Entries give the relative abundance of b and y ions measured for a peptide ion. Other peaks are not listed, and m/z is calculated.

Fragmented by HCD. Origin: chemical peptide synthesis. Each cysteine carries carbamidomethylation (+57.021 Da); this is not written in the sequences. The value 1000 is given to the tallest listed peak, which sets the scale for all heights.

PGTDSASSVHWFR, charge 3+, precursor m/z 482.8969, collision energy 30
mz 155.081 intens 453 b(2)
mz 175.119 intens 408 y(1)
mz 256.129 intens 170 b(3)
mz 322.187 intens 272 y(2)
mz 323.166 intens 627 y(4)++
mz 371.156 intens 233 b(4)
mz 372.701 intens 84 y(5)++
mz 416.217 intens 91 y(6)++
mz 458.188 intens 86 b(5)
mz 459.733 intens 155 y(7)++
mz 470.212 intens 102 b(10)++
mz 495.251 intens 134 y(8)++
mz 508.267 intens 899 y(3)
mz 529.225 intens 79 b(6)
mz 538.767 intens 349 y(9)++
mz 596.281 intens 225 y(10)++
mz 645.326 intens 1000 y(4)
mz 646.805 intens 329 y(11)++
mz 675.315 intens 723 y(12)++
mz 744.394 intens 189 y(5)
mz 831.426 intens 299 y(6)
mz 918.458 intens 462 y(7)
mz 989.495 intens 147 y(8)
mz 1076.527 intens 143 y(9)
mz 1191.554 intens 91 y(10)

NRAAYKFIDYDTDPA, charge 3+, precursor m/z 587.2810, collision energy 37
mz 187.108 intens 1000 y(2)
mz 207.116 intens 4 b(4)++
mz 271.151 intens 39 b(2)
mz 302.135 intens 22 y(3)
mz 342.188 intens 19 b(3)
mz 352.696 intens 11 b(6)++
mz 413.226 intens 77 b(4)
mz 426.230 intens 113 b(7)++
mz 482.772 intens 61 b(8)++
mz 540.285 intens 99 b(9)++
mz 576.289 intens 166 b(5)
mz 621.817 intens 24 b(10)++
mz 679.330 intens 45 b(11)++
mz 704.384 intens 161 b(6)
mz 729.854 intens 5 b(12)++
mz 787.368 intens 29 b(13)++
mz 851.452 intens 63 b(7)
mz 964.536 intens 34 b(8)
mz 1079.563 intens 52 b(9)
mz 1242.627 intens 3 b(10)
mz 1357.654 intens 3 b(11)

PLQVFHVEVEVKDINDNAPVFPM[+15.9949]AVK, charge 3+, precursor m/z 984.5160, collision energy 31
mz 147.113 intens 273 y(1)
mz 211.144 intens 373 b(2)
mz 317.218 intens 198 y(3)
mz 339.203 intens 1000 b(3)
mz 438.271 intens 288 b(4)
mz 561.307 intens 932 y(5)
mz 585.340 intens 237 b(5)
mz 708.375 intens 319 y(6)
mz 716.369 intens 93 y(13)++
mz 722.398 intens 280 b(6)
mz 760.909 intens 337 b(13)++
mz 821.467 intens 363 b(7)
mz 904.496 intens 753 y(8)
mz 950.509 intens 237 b(8)
mz 975.533 intens 141 y(9)
mz 1024.526 intens 224 b(18)++
mz 1049.578 intens 240 b(9)
mz 1089.576 intens 250 y(10)
mz 1178.620 intens 434 b(10)
mz 1277.689 intens 207 b(11)
mz 1318.646 intens 213 y(12)

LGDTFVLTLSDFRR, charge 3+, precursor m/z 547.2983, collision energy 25
mz 171.113 intens 99 b(2)
mz 175.119 intens 8 y(1)
mz 239.648 intens 10 y(3)++
mz 286.140 intens 56 b(3)
mz 340.677 intens 2 y(5)++
mz 387.187 intens 27 b(4)
mz 397.219 intens 4 y(6)++
mz 447.743 intens 25 y(7)++
mz 478.288 intens 15 y(3)
mz 504.285 intens 80 y(8)++
mz 534.256 intens 14 b(5)
mz 553.819 intens 168 y(9)++
mz 593.315 intens 2 y(4)
mz 627.354 intens 227 y(10)++
mz 633.324 intens 8 b(6)
mz 677.878 intens 210 y(11)++
mz 680.347 intens 2 y(5)
mz 733.388 intens 1 b(13)++
mz 735.391 intens 453 y(12)++
mz 763.902 intens 1000 y(13)++
mz 793.432 intens 1 y(6)
mz 847.456 intens 1 b(8)
mz 894.479 intens 3 y(7)
mz 1162.599 intens 1 b(11)

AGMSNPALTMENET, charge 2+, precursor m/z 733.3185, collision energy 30
mz 120.066 intens 687 y(1)
mz 249.108 intens 287 y(2)
mz 260.106 intens 354 b(3)
mz 347.138 intens 381 b(4)
mz 363.151 intens 335 y(3)
mz 461.181 intens 585 b(5)
mz 492.194 intens 295 y(4)
mz 558.234 intens 93 b(6)
mz 623.234 intens 155 y(5)
mz 629.271 intens 637 b(7)
mz 742.355 intens 1000 b(8)
mz 843.403 intens 549 b(9)
mz 1005.456 intens 630 y(9)
mz 1103.486 intens 501 b(11)
mz 1217.529 intens 169 b(12)

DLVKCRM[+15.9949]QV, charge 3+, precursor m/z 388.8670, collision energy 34
mz 118.086 intens 1000 y(1)
mz 229.118 intens 334 b(2)
mz 386.710 intens 43 b(6)++
mz 419.207 intens 494 y(6)++
mz 456.282 intens 44 b(4)
mz 460.228 intens 366 b(7)++
mz 468.741 intens 492 y(7)++
mz 549.281 intens 48 y(4)
mz 709.312 intens 287 y(5)
mz 837.407 intens 83 y(6)